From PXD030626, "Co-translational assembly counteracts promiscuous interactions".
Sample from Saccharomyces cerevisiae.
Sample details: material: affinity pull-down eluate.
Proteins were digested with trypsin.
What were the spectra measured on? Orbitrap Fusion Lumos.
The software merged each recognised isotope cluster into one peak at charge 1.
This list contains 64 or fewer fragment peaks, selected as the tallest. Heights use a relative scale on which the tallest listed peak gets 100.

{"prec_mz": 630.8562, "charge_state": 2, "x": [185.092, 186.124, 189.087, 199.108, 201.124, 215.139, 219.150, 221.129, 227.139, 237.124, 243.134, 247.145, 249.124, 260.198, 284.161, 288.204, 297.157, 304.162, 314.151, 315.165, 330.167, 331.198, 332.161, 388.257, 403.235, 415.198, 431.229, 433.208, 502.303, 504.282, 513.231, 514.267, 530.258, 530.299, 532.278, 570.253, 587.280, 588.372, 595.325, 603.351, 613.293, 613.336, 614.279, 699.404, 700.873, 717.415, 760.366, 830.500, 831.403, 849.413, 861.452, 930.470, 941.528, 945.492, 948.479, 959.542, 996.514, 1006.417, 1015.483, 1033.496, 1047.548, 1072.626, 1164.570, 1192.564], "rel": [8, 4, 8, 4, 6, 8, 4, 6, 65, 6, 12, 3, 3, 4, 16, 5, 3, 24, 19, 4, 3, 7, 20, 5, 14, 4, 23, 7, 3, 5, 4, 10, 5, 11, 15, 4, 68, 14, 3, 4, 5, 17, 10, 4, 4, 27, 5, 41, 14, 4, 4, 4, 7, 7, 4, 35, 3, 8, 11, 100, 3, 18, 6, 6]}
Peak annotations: 260.198 -> y2 | 388.257 -> y3 | 588.372 -> y5 | 717.415 -> y6 | 830.500 -> y7 | 959.542 -> y8 | 1072.626 -> y9 | 189.087 -> b2 | 699.404 -> y6-18 | 941.528 -> y8-18 | 284.161 -> b3-18 | 330.167 -> internal SLE
Candidates, best first:
1. TSLELESLQLK - 0.99
Modifications: none
Chemical formula: C55H97N13O20
Explained intensity: 23%
Backbone bonds with an ion: 7 of 10
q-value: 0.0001
Species: Saccharomyces cerevisiae